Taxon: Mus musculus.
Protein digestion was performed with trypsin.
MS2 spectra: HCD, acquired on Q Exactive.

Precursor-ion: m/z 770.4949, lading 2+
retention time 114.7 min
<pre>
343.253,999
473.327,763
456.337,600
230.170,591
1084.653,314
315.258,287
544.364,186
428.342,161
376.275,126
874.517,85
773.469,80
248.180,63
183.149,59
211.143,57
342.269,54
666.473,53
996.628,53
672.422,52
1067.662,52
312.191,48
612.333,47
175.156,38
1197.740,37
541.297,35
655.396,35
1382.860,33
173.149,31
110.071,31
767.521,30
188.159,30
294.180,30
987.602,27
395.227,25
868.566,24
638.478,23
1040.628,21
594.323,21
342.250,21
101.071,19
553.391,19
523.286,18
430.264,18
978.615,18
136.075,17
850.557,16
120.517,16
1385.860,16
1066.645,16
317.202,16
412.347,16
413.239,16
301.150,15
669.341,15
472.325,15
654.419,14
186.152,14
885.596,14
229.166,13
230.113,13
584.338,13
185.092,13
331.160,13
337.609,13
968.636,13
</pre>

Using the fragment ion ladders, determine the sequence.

The precursor at m/z 770.4949 with charge 2+ has a neutral mass of 1538.975 Da.

From the C-terminus, the y series, with water plus one proton (19.018) as its origin:
y1 376.275: +357.257 = K(+229.16)
y2 473.327: +97.052 = P
y3 544.364: +71.037 = A
y4 672.422: +128.058 = Q
y5 773.469: +101.047 = T
y6 874.517: +101.048 = T
y7 987.602: +113.085 = L/I
y8 1084.653: +97.051 = P
y9 1197.740: +113.087 = L/I
From the end of the y ladder to the whole peptide (MH+): 342.24 = L/I with the terminal +229.16

The b ions, taken from the N-terminus, build up from a proton (1.007):
b1 343.253: +342.246 = L/I with the terminal +229.16
b2 456.337: +113.084 = L/I
b3 553.391: +97.054 = P
b4 666.473: +113.082 = L/I
b5 767.521: +101.048 = T
b6 868.566: +101.045 = T
b7 996.628: +128.062 = Q
b8 1067.662: +71.034 = A
From the last b ion to the whole peptide (MH+, less water): 454.31 = a mass that would fit K(+229.16) + P

Matched to [TMT6plex]-LIPLTTQAPK[TMT6plex], 1538.980 Da calc. The mass differences alone cannot distinguish L from I.

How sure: 99%
Fragment matches:
| m/z | ion |
|---|---|
| 343.25 | b1 |
| 473.33 | y2 |
| 456.34 | b2 |
| 230.17 | cleaved tag |
| 1084.65 | y8 |
| 315.26 | a1 |
| 544.36 | y3 |
| 428.34 | a2 |
| 376.28 | y1 |
| 874.52 | y6 |
| 773.47 | y5 |
| 183.15 | internal IP-CO |
| 211.14 | internal IP |
| 666.47 | b4 |
| 996.63 | b7 |
| 672.42 | y4 |
| 1067.66 | b8 |
| 312.19 | internal PLT |
| 612.33 | internal PLTTQA |
| 1197.74 | y9 |
| 541.30 | internal PLTTQ |
| 655.40 | y4-NH3 |
| 767.52 | b5 |
| 294.18 | internal PLT-H2O |
| 987.60 | y7 |
| 868.57 | b6 |
| 638.48 | a4 |
| 101.07 | imm Q |
| 553.39 | b3 |
| 978.62 | b7-H2O |
| 850.56 | b6-H2O |
| 1066.65 | y8-H2O |
| 413.24 | internal PLTT |
| 301.15 | internal TQA |
| 230.11 | internal TQ |
| 331.16 | internal TTQ |
| 968.64 | a7 |